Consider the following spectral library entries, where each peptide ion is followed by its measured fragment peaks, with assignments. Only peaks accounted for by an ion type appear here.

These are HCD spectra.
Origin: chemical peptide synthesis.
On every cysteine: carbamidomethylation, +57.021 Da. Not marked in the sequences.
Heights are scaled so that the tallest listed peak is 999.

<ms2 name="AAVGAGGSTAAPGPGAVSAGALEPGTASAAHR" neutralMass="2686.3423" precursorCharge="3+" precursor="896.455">
<mzs>155.081 169.097 175.119 200.102 226.118 228.134 242.150 256.130 299.172 309.155 325.187 352.198 370.213 380.192 425.220 434.226 479.262 541.284 612.319 619.322 654.327 672.330 713.370 725.359 743.374 770.388 796.396 814.405 860.440 867.443 928.468 937.482 972.997 973.497 996.488 1109.573 1180.603 1193.583 1237.627 1308.678 1395.703 1494.781 1873.945</mzs>
<intensities>39 38 77 41 52 43 55 41 81 77 63 44 51 135 42 164 146 78 55 51 65 56 37 70 54 76 96 148 57 999 41 607 108 175 262 160 62 61 200 81 210 50 37</intensities>
<annotation>"int(PG)" "int(AP)" "y1" "int(AGA)" "int(APG)" "int(AVG)" "b3" "int(PGT)" "b4" "int(PGPG)" "int(PGAV)" "b5-H2O" "b5" "int(PGPGA)" "y9-H2O++" "y9++" "int(PGPGAV)" "y5" "y6" "y13++" "b9-H2O" "b9" "y7" "b10-H2O" "b10" "y8" "b11-H2O" "b11" "y19++" "y9" "y21-H2O++" "y21++" "y22++" "y22++ M+1" "y10" "y11" "y12" "b16" "y13" "y14" "y15" "y16" "y21"</annotation>
</ms2>
Confidence: 99%